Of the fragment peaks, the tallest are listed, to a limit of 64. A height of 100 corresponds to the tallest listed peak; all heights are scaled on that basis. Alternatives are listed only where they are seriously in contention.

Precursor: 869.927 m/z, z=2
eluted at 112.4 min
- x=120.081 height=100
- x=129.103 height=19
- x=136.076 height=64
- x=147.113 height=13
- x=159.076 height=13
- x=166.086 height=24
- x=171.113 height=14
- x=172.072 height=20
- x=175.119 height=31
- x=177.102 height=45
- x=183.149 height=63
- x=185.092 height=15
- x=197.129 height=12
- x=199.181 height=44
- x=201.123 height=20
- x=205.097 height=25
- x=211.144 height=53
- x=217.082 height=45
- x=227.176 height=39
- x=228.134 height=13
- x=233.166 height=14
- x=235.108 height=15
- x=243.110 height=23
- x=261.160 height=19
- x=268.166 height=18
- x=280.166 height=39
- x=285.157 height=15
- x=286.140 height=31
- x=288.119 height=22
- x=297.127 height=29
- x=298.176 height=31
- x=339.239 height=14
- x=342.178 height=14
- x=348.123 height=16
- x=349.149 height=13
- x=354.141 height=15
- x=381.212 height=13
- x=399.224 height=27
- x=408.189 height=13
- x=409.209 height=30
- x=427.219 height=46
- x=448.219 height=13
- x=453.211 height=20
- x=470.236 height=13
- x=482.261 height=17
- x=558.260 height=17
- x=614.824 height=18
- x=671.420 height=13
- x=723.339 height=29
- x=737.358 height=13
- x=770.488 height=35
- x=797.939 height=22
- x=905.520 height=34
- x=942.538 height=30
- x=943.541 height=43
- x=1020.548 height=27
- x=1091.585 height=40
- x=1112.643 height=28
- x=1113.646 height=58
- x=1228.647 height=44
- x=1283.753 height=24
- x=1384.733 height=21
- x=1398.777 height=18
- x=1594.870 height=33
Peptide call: GNAQVVNAYVPLSEMF
Probability: 0.75
Alternatives: none of these (0.25)
Annotation: [(166.086, "y1"), (297.127, "y2"), (723.339, "y6"), (172.072, "b2"), (243.110, "b3"), (470.236, "b5"), (354.141, "b4-NH3"), (453.211, "b5-NH3"), (737.358, "b8-NH3"), (280.166, "int PLS-H2O"), (285.157, "int VNA"), (298.176, "int PLS"), (348.123, "int SEM"), (349.149, "int NAY"), (427.219, "int PLSE"), (448.219, "int VNAY"), (558.260, "int PLSEM"), (120.081, "immonium F"), (136.076, "immonium Y")]

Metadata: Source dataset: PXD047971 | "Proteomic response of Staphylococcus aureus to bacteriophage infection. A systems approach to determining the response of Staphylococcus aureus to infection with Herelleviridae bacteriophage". The sample is from Staphylococcus aureus. Sample details: strain: SA191REV (sequence type 239); material: cells; medium: LB. The protein sample was treated with trypsin for digestion. Source instrument: Q Exactive HF.